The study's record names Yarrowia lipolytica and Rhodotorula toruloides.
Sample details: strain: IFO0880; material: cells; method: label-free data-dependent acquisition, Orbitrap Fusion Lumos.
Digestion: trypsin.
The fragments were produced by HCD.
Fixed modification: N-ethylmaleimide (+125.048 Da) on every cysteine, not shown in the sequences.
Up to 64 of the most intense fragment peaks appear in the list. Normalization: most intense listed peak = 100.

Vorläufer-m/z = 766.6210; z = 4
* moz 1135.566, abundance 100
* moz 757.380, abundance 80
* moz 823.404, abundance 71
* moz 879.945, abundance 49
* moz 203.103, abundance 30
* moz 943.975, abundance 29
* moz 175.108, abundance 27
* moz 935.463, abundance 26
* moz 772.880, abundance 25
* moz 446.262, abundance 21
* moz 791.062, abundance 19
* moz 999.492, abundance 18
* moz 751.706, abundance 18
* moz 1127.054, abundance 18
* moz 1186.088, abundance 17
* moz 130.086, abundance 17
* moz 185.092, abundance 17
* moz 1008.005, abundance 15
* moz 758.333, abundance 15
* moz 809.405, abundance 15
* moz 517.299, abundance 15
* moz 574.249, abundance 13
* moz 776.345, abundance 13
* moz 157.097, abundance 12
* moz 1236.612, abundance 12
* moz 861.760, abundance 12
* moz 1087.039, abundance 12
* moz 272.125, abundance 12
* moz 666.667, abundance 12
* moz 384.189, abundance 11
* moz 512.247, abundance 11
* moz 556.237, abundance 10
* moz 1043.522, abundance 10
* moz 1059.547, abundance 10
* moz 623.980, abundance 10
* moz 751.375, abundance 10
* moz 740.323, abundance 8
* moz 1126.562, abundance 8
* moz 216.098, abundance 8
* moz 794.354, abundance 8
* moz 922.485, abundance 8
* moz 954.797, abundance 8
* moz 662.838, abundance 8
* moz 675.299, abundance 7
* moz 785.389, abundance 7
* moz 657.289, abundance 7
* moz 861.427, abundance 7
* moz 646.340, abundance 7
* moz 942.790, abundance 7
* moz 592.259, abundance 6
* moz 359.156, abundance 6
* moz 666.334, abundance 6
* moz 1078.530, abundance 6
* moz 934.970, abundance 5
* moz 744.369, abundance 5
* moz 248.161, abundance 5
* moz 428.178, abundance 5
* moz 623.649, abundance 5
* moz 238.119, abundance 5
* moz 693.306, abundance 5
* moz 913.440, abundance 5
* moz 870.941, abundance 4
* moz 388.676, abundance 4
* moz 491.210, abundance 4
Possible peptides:
1. TTSSSQTTPSAQQLTGYHQHLYEAPTTK, 99%
PTMs: none
Monoisotopic mass: 3062.4581 Da
Intensity explained: 82%
Measured neutral mass: 3062.455 Da
Annotation: 130.09 = y1-NH3, 175.11 = y3^2, 185.09 = b2-H2O, 203.10 = b2, 216.10 = internal SQ, 248.16 = y2, 272.13 = b3-H2O, 359.16 = b4-H2O, 384.19 = internal PSAQ, 446.26 = y4, 512.25 = internal PSAQQ, 517.30 = y5, 574.25 = b6-H2O, 592.26 = b6, 646.34 = y6, 662.84 = y11^2, 675.30 = b7-H2O, 693.31 = b7, 744.37 = y12^2, 757.38 = y20^3, 772.88 = y13^2, 776.35 = b8-H2O, 791.06 = y21^3, 794.35 = b8, 809.41 = y7, 823.40 = y14^2, 870.94 = y15-H2O^2, 879.95 = y15^2, 922.49 = y8, 934.97 = y16-H2O^2, 935.46 = y16-NH3^2, 943.98 = y16^2, 999.49 = y17-NH3^2, 1008.01 = y17^2, 1043.52 = y18^2, 1059.55 = y9, 1078.53 = y19-NH3^2, 1087.04 = y19^2, 1126.56 = y20-H2O^2, 1127.05 = y20-NH3^2, 1135.57 = y20^2, 1186.09 = y21^2, 1236.61 = y22^2